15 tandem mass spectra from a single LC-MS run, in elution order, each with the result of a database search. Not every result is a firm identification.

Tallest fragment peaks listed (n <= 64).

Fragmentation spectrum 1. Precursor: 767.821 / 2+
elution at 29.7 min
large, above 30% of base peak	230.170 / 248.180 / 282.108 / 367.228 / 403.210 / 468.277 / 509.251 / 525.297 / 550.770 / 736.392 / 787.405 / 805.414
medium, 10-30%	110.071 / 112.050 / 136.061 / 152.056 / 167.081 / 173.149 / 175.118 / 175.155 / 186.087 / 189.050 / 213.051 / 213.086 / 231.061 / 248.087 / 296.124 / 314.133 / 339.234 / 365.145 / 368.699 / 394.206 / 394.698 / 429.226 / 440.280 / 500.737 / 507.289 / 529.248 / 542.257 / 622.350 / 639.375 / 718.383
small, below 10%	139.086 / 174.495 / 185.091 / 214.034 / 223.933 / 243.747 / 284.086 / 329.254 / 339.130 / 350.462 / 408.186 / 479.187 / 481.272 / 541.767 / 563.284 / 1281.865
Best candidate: [+229.1629]-HTGPNS[+79.9663]PDTAND
Chance of being right: 99%
Other candidates: none
PTMs: a TMT 6/10/11-plex tag on the N-terminus and phosphorylation on S6; Formula: C56[13C]4H93N17[15N]O27P; Order taken from the database: S6-A10, N11-D12
Peak annotations:
imm H 110.07
int PD-28 185.09
int AN 186.09
int PD 213.09
cleaved tag 230.17
y2-17 231.06
y2 248.09
int PDT-18 296.12
int PDT 314.13
a1 339.23
b1 367.23
b6-98^2 403.21
a2 440.28
b2 468.28
b3-18 507.29
b8-98^2 509.25
b3 525.30
b4 622.35
b5-18 718.38
b5 736.39
b6-98 805.41

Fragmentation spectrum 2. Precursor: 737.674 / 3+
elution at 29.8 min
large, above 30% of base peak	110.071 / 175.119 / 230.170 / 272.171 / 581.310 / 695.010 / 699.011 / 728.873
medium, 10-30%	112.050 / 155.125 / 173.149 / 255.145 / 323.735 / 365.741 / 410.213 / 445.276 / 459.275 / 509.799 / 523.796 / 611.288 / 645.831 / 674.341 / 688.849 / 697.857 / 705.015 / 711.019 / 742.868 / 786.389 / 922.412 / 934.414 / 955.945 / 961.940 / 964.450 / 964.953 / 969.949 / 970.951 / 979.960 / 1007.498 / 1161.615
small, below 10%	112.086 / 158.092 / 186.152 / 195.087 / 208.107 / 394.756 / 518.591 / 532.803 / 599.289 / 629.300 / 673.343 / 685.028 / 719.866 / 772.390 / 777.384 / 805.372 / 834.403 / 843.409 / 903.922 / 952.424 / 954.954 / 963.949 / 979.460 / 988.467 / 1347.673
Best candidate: [+229.1629]-SK[+229.1629]NEEDEGHSNSS[+79.9663]PR
Chance of being right: 80%
Other candidates: [+229.1629]-SK[+229.1629]NEEDEGHS[+79.9663]NSSPR, probability 10%; [+229.1629]-SK[+229.1629]NEEDEGHSNS[+79.9663]SPR, probability 5%
Same sequence; the site is what is uncertain.
From protein: Heterogeneous nuclear ribonucleoprotein D0 (HNRNPD, Q14103)
Peak annotations for the first candidate:
imm H 110.07
imm R-17 112.09
y1-17 158.09
y1 175.12
int GH 195.09
cleaved tag 230.17
y2-17 255.15
y2 272.17
b3^2 394.76
b4^2 459.28
b5^2 523.80
b6^2 581.31
y6-98 629.30
b7^2 645.83
b8^2 674.34
prec-98^3 705.02
b9^2 742.87
b10-18^2 777.38
b10^2 786.39
b11-18^2 834.40
b11^2 843.41
y9-98 952.42
b6 1161.62
b8 1347.67

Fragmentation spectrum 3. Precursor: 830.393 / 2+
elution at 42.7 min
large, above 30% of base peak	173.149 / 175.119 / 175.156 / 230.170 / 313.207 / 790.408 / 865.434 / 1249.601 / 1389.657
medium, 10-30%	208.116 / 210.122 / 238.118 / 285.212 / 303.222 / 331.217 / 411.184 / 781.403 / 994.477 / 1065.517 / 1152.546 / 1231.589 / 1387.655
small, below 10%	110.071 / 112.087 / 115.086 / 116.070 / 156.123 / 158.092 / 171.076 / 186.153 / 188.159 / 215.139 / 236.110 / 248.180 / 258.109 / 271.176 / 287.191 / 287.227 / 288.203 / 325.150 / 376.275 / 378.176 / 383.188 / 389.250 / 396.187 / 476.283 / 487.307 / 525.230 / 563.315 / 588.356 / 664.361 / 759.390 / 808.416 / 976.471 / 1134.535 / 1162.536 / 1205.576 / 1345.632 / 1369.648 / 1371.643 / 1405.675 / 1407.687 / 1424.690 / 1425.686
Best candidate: [+229.1629]-T[+79.9663]PSAEGGSTSSTLR
Chance of being right: 99%
Other candidates: none
PTMs: a TMT 6/10/11-plex tag on the N-terminus and phosphorylation on T1; Formula: C61[13C]4H112N18[15N]O29P; From protein: General transcription factor IIF subunit 1 (GTF2F1, P35269); Order taken from the database: G7-S8
Peak annotations:
imm R-17 112.09
y1-17 158.09
y1 175.12
cleaved tag 230.17
int AEG 258.11
y2-17 271.18
y2 288.20
a1 383.19
y3 389.25
b1 411.18
y4 476.28
y5 563.32
y6 664.36
prec-98^2 781.40
y8-18 790.41
y8 808.42
y9 865.43
y10-18 976.47
y10 994.48
y11 1065.52
y12-18 1134.54
y12 1152.55
y13-18 1231.59
y13 1249.60

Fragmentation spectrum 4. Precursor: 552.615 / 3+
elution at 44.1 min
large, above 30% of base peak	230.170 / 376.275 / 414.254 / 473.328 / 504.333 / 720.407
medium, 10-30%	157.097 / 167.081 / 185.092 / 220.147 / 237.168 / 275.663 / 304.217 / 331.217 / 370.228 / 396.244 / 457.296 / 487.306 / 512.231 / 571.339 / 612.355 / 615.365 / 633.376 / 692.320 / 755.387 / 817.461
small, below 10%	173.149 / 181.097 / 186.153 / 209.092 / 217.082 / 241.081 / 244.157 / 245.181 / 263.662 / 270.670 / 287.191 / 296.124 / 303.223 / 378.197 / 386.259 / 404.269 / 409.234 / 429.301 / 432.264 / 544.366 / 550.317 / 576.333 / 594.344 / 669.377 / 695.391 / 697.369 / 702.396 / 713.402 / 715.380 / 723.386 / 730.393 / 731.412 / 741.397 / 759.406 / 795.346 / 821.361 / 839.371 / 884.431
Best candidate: [+229.1629]-TTPT[+79.9663]Q[+0.9840]PSEQK[+229.1629]
Chance of being right: 45%
Other candidates: [+229.1629]-TT[+79.9663]PTQPSEQK[+229.1629] selected as M+1, probability 40%
From protein: SR-related and CTD-associated factor 4 (SCAF4, O95104)
Peak annotations for the first candidate:
int PS-28 157.10
int PS-18 167.08
int PS 185.09
int SE 217.08
cleaved tag 230.17
y2-17^2 244.16
a1 303.22
b1 331.22
y1 376.28
a2 404.27
y5^2 409.23
b2-18 414.25
b2 432.26
y2-17 487.31
y2 504.33
b4-98 612.36
y3-18 615.37
y3 633.38
b4-18 692.32
y4-18 702.40
y4 720.41
b5-98 741.40
y5 817.46
b5-18 821.36
b5 839.37

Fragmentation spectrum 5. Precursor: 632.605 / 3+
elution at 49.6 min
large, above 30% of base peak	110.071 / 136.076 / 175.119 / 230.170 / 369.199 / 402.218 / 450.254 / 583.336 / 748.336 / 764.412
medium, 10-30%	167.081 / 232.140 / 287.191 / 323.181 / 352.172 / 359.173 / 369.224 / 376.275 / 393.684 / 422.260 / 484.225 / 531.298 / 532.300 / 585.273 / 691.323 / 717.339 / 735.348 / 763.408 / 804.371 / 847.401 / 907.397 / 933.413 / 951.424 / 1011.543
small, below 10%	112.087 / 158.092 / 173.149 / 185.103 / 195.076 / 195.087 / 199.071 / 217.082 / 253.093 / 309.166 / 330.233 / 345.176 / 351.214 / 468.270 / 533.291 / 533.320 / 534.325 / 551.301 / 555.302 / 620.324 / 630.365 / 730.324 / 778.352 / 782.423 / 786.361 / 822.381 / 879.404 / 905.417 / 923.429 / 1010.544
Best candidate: [+229.1629]-GYTS[+79.9663]DSEVYTDHGR
Chance of being right: 70%
Other candidates: [+229.1629]-GYTSDS[+79.9663]EVYTDHGR, probability 25%
Same sequence; the site is what is uncertain.
From protein: Golgi-specific brefeldin A-resistance guanine nucleotide exchange factor 1 (GBF1, Q92538)
Peak annotations for the first candidate:
imm H 110.07
imm R-17 112.09
imm Y 136.08
y1-17 158.09
y1 175.12
y3^2 185.10
int HG 195.09
int SE-18 199.07
int SE 217.08
cleaved tag 230.17
y2 232.14
int DH 253.09
b1 287.19
y3-17 352.17
y3 369.20
a2 422.26
b2 450.25
y4 484.23
b3-18 533.29
b3 551.30
y5 585.27
b4-98 620.32
y6-18 730.32
b5-98 735.35
y6 748.34
b6-98 822.38
y7 847.40
b7-98 951.42

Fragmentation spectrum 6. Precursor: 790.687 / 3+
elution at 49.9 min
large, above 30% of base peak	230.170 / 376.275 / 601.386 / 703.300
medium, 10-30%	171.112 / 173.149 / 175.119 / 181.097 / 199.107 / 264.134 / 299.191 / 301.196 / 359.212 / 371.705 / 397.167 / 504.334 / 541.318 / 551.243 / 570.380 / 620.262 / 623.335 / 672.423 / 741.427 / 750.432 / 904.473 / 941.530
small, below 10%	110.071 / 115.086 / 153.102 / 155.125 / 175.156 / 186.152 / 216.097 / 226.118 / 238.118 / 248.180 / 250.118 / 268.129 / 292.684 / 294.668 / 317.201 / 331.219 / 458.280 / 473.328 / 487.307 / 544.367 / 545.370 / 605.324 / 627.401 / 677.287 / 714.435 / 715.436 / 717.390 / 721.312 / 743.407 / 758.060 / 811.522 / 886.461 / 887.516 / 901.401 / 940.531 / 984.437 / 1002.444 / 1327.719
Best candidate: [+229.1629]-S[+79.9663]PGST[+79.9663]PTT[+79.9663]PTSSQAPQK[+229.1629]
Chance of being right: 40%
Other candidates: [+229.1629]-S[+79.9663]PGS[+79.9663]TPTT[+79.9663]PTSSQAPQK[+229.1629], probability 30%; [+229.1629]-S[+79.9663]PGST[+79.9663]PT[+79.9663]TPTSSQAPQK[+229.1629], probability 5%; [+229.1629]-S[+79.9663]PGS[+79.9663]TPT[+79.9663]TPTSSQAPQK[+229.1629], probability 5%
Same sequence; the site is what is uncertain.
Peak annotations for the first candidate:
cleaved tag 230.17
y3-17^2 292.68
y3^2 301.20
y1 376.28
b1 397.17
y2-17 487.31
y2 504.33
b3 551.24
y3 601.39
b4-18 620.26
y4 672.42
b5-98 721.31
y6 887.52
y14-18^2 901.40

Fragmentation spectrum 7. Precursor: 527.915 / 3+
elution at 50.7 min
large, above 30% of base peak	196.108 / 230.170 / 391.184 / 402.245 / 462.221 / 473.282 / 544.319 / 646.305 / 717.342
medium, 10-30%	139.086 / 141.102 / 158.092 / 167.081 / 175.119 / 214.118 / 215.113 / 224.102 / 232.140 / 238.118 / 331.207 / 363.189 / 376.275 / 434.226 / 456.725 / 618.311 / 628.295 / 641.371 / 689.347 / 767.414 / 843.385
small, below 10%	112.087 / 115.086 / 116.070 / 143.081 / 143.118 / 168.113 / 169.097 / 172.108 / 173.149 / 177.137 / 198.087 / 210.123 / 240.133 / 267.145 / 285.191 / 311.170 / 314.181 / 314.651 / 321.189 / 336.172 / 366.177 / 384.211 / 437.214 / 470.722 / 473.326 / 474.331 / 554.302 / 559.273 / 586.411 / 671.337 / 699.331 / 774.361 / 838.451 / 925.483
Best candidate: [+229.1629]-C[+57.0215]APSAGS[+79.9663]PAAAVGR selected as M+1
Chance of being right: 98%
Other candidates: none
PTMs: a TMT 6/10/11-plex tag on the N-terminus, carbamidomethylation on C1 and phosphorylation on S7; Formula: C59[13C]4H107N19[15N]O23PS; From protein: 7SK snRNA methylphosphate capping enzyme (MEPCE, Q7L2J0); Order taken from the database: C1-S7
Peak annotations:
imm R-17 112.09
y1-17 158.09
y1 175.12
int AAA 214.12
y2-17 215.11
cleaved tag 230.17
y2 232.14
int PAA 240.13
int PAAA 311.17
y3-17 314.18
y7^2 321.19
y3 331.21
y9-98^2 384.21
y4 402.25
y5 473.28
y6 544.32
y7 641.37
y9-98 767.41
y10-98 838.45
y11-98 925.48

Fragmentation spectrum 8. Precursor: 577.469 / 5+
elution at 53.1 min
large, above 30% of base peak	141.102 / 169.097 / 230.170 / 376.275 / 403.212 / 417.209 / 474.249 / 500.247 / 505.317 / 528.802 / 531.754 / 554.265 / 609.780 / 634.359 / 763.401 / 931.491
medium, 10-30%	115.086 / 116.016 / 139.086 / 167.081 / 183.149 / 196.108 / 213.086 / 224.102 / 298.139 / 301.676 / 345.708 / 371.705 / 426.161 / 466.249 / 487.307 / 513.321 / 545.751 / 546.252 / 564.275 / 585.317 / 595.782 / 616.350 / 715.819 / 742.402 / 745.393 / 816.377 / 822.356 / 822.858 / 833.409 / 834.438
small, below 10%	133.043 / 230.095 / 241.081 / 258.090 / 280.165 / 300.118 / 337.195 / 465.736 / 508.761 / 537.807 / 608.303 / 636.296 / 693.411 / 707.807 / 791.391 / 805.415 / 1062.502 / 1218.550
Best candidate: [+229.1629]-RSEAC[+57.0215]PC[+57.0215]QPDSGS[+79.9663]PLPAEEEK[+229.1629] selected as M+1
Chance of being right: 85%
Other candidates: [+229.1629]-RSEAC[+57.0215]PC[+57.0215]QPDS[+79.9663]GSPLPAEEEK[+229.1629] selected as M+1, probability 15%
Same sequence; the site is what is uncertain.
PTMs: a TMT 6/10/11-plex tag on the N-terminus, carbamidomethylation on C5, carbamidomethylation on C7, phosphorylation on S13 and a TMT 6/10/11-plex tag on K21; Formula: C110[13C]8H191N30[15N]2O45PS2; From protein: Protein scribble homolog (SCRIB, Q14160); Order taken from the database: R1-E3, P9-D10, S11-L15
Peak annotations for the first candidate:
imm C(cam) 133.04
int PA-28 141.10
int PA 169.10
int PD 213.09
int C[+57.0215]P-28 230.10
cleaved tag 230.17
int C[+57.0215]P 258.09
int PAE 298.14
int PDS 300.12
b3^2 301.68
b4^2 337.20
y1 376.28
b5^2 417.21
b6^2 465.74
y6^2 466.25
y2-18 487.31
y2 505.32
b7^2 545.75
b7^2 iso1 546.25
b3-17 585.32
b8^2 609.78
y3-18 616.35
y3 634.36
b10^2 715.82
y4-18 745.39
y4 763.40
a5 805.42
b5-17 816.38
b13-98^2 822.36
b13-98^2 iso1 822.86
b5 833.41
y5 834.44
y6 931.49
b8 1218.55

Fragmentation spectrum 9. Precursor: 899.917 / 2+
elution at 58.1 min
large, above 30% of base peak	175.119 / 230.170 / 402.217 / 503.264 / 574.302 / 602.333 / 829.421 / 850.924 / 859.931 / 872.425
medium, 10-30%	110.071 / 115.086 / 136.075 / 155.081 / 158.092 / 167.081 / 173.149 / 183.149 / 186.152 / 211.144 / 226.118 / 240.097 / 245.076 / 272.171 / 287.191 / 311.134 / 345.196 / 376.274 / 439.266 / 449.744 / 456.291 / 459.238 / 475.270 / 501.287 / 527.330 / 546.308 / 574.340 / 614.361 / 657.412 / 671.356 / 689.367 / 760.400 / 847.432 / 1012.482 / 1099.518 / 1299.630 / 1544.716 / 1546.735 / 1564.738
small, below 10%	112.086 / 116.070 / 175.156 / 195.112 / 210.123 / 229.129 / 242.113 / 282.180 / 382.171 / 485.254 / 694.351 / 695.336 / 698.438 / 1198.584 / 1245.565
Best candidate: [+229.1629]-GDTVSAS[+79.9663]PC[+57.0215]SAPLAR selected as M+1
Chance of being right: 80%
Other candidates: [+229.1629]-GDTVSASPC[+57.0215]S[+79.9663]APLAR selected as M+1, probability 20%
Same sequence; the site is what is uncertain.
From protein: Superkiller complex protein 2 (SKIC2, Q15477)
Peak annotations for the first candidate:
imm R-17 112.09
y1-17 158.09
y1 175.12
y2-17 229.13
cleaved tag 230.17
int APL 282.18
b1 287.19
b2 402.22
y4-17 439.27
y4 456.29
a3 475.27
b3-18 485.25
b3 503.26
y5 527.33
a4 574.34
b4 602.33
y6 614.36
b5-18 671.36
b5 689.37
b6 760.40
b7-98 829.42

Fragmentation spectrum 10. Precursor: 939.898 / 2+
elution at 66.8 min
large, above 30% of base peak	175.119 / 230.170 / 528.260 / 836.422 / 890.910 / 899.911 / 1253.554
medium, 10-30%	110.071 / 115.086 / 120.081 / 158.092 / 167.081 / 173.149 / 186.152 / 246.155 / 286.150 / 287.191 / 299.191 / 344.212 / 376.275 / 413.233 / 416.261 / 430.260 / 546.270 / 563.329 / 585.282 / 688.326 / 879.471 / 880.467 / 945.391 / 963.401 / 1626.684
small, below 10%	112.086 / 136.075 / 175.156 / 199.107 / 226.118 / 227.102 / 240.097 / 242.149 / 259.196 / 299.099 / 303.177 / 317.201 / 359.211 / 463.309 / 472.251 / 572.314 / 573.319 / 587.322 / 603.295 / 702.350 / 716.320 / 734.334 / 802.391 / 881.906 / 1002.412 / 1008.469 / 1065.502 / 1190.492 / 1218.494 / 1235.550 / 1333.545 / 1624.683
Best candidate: [+229.1629]-GGS[+79.9663]DGMGGDGSEFLQR
Chance of being right: 99%
Other candidates: none
PTMs: a TMT 6/10/11-plex tag on the N-terminus and phosphorylation on S3; Formula: C70[13C]4H117N21[15N]O31PS; From protein: Protein HEXIM1 (HEXIM1, O94992); Order taken from the database: S3-D4, G5-M6, G8-D9, G10-E12
Peak annotations:
imm R-17 112.09
imm F 120.08
y1-17 158.09
y1 175.12
cleaved tag 230.17
int LQ 242.15
a1 259.20
y2-17 286.15
b1 287.19
y2 303.18
b2 344.21
b3-98 413.23
y3 416.26
b4-98 528.26
y4 563.33
b5-98 585.28
b6-98 716.32
y7 836.42
prec-98^2 890.91
b9-98 945.39
b10-98 1002.41
y9 1008.47
y10 1065.50
b12-98 1218.49
y12-18 1235.55
y12 1253.55

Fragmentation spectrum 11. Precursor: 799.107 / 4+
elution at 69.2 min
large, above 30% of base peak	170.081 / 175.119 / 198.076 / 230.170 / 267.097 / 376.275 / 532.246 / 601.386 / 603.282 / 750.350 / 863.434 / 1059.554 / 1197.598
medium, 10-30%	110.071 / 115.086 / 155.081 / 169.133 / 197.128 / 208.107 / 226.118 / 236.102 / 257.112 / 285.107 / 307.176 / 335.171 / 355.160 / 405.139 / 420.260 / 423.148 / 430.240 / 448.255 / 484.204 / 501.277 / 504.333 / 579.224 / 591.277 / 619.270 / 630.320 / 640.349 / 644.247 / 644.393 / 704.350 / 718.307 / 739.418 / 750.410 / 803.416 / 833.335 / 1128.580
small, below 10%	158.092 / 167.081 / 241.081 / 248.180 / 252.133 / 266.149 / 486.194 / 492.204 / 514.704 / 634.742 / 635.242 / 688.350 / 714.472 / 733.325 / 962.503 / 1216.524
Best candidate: [+229.1629]-M[+15.9949]PETVPQEEMPGPPLNSES[+79.9663]GEEAPTGR selected as M+2
Chance of being right: 50%
Other candidates: [+229.1629]-M[+15.9949]PETVPQEEMPGPPLNS[+79.9663]ESGEEAPTGR selected as M+2, probability 20%; [+229.1629]-M[+15.9949]PETVPQEEMPGPPLN[+0.9840]SES[+79.9663]GEEAPTGR selected as M+1, probability 15%
From protein: DNA-directed RNA polymerase I subunit RPA34 (POLR1G, O15446)
Peak annotations for the first candidate:
y1-17 158.09
y1 175.12
cleaved tag 230.17
y4 430.24
y5 501.28
y6 630.32
b4-64 640.35
b4 704.35
b5-64 739.42
b5 803.42

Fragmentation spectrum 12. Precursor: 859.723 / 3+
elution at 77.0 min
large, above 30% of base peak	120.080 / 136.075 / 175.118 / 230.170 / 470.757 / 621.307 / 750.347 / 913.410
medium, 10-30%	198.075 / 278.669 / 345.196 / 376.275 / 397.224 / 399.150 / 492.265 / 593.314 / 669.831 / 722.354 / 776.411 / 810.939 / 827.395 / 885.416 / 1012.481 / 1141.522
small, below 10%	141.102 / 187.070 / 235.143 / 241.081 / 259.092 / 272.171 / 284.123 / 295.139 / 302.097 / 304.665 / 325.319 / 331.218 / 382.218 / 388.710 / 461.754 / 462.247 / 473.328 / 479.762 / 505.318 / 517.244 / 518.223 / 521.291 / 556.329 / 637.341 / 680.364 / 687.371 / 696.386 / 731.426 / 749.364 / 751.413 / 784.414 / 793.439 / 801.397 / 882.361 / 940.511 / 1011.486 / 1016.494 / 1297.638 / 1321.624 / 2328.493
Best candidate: [+229.1629]-DFQEYVEPGEDFPAS[+79.9663]PQRR selected as M+1
Chance of being right: 85%
Other candidates: none
PTMs: a TMT 6/10/11-plex tag on the N-terminus and phosphorylation on S15; Formula: C108[13C]4H164N28[15N]O39P; From protein: Cytoplasmic dynein 1 light intermediate chain 1 (DYNC1LI1, Q9Y6G9); Order taken from the database: Q3-E4, Y5-V6, E7-S15, P16-Q17
Peak annotations:
imm F 120.08
imm Y 136.08
y1 175.12
cleaved tag 230.17
y4^2 278.67
int EPG 284.12
int GED 302.10
y2 331.22
b1 345.20
int PQR 382.22
y7-98^2 397.22
int PGED 399.15
y8-98^2 470.76
b2 492.27
y4 556.33
y11-98^2 621.31
y12-98^2 669.83
y6-98 696.39
b4 749.36
y7-98 793.44
y8-98 940.51
b6 1011.49
b6 iso1 1012.48

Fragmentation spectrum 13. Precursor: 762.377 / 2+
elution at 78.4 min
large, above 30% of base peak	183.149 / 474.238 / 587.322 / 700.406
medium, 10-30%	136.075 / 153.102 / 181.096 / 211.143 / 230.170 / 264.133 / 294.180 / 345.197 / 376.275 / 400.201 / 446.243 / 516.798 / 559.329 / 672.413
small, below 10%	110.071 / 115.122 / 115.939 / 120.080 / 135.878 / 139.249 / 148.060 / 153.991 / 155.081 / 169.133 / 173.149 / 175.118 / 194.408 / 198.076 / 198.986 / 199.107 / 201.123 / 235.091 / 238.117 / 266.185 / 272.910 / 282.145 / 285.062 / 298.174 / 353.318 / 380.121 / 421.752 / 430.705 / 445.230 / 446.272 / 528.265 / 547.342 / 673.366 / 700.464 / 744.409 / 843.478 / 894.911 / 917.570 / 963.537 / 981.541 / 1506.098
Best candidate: [+229.1629]-DEILPTT[+79.9663]PISE
Chance of being right: 95%
Other candidates: [+229.1629]-DEILPT[+79.9663]TPISE, probability 5%
Same sequence; the site is what is uncertain.
PTMs: a TMT 6/10/11-plex tag on the N-terminus and phosphorylation on T7; Formula: C61[13C]4H108N12[15N]O26P; From protein: Small ribosomal subunit protein uS3 (RPS3, P23396); Order taken from the database: P5-T7, P8-I9
Peak annotations for the first candidate:
y1 148.06
int PT-18 181.10
int LP-28 183.15
int PT 199.11
int IS 201.12
int LP 211.14
cleaved tag 230.17
y2 235.09
int PIS 298.17
b1 345.20
int PTT[+79.9663] 380.12
y4 445.23
a2 446.24
b2 474.24
y5-98 528.27
a3 559.33
b3 587.32
a4 672.41
b4 700.41
b7-98 981.54

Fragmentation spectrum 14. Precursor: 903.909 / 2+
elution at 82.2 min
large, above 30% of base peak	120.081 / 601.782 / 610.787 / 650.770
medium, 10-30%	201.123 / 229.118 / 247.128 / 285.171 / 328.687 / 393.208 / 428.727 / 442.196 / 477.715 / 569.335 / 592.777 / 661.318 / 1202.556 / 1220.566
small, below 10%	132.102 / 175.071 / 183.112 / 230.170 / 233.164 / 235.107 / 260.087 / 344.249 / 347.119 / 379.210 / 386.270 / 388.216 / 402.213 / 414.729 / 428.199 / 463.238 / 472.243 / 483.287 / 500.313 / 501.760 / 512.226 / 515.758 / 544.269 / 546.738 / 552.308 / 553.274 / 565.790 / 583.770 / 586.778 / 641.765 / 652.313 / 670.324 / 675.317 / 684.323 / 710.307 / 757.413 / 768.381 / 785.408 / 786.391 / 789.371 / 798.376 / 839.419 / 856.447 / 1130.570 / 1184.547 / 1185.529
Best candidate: [+229.1629]-RNS[+79.9663]SEASSGDFLDL
Chance of being right: 95%
Other candidates: none
PTMs: a TMT 6/10/11-plex tag on the N-terminus and phosphorylation on S3; Formula: C69[13C]4H117N19[15N]O31P; From protein: Jupiter microtubule associated homolog 1 (JPT1, Q9UK76); Order taken from the database: S3-D10, F11-L12
Peak annotations:
imm F 120.08
y1 132.10
int SS 175.07
y2-18 229.12
cleaved tag 230.17
y2 247.13
int SGD 260.09
int SSGD 347.12
b1 386.27
b7-98^2 472.24
b2-17 483.29
b2 500.31
b7-18^2 512.23
b8-98^2 515.76
b9-98^2 544.27
b3-98 569.34
b10-98^2 601.78
b10-18^2 641.77
b10^2 650.77
y6-18 661.32
b11-98^2 675.32
b5-98 785.41
b13-98^2 789.37
b6-98 856.45
b10-98 1202.56

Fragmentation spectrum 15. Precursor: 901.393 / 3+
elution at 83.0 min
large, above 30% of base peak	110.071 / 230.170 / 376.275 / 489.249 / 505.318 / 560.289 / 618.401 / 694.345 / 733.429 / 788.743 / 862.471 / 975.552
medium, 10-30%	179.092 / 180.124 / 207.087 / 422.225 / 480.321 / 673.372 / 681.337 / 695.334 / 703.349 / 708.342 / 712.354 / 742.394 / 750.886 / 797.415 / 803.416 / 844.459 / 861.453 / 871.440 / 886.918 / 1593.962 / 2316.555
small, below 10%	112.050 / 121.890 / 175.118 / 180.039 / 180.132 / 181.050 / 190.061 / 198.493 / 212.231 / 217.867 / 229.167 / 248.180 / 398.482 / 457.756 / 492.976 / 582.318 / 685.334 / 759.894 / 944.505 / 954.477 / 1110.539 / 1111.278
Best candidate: [+229.1629]-GSDALS[+79.9663]ETS[+79.9663]SVS[+79.9663]HIEDLEK[+229.1629]
Chance of being right: 25%
Other candidates: [+229.1629]-GSDALS[+79.9663]ETSS[+79.9663]VS[+79.9663]HIEDLEK[+229.1629], probability 20%; [+229.1629]-GSDALS[+79.9663]ETS[+79.9663]S[+79.9663]VSHIEDLEK[+229.1629], probability 15%; [+229.1629]-GSDALS[+79.9663]ET[+79.9663]SSVS[+79.9663]HIEDLEK[+229.1629], probability 10%
Same sequence; the site is what is uncertain.
Peak annotations for the first candidate:
imm H 110.07
cleaved tag 230.17
y1 376.28
b3 489.25
y2 505.32
b4 560.29
y3 618.40
b5 673.37
y9-17^2 681.34
y4 733.43
b6-98 742.39
y5-18 844.46
y5 862.47
b7-98 871.44
y6 975.55

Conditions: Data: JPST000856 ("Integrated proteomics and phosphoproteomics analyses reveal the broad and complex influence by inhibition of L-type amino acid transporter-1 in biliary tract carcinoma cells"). Origin (species): Homo sapiens. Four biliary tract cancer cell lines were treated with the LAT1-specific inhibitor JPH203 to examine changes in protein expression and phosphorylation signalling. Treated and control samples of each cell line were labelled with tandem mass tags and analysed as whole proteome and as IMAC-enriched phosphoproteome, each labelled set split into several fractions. Recorded for this sample: strain: HuCCT1; material: biliary tract cancer cells; extract: IMAC phosphopeptide enrichment. Protease: trypsin. The instrument in this experiment was Q Exactive.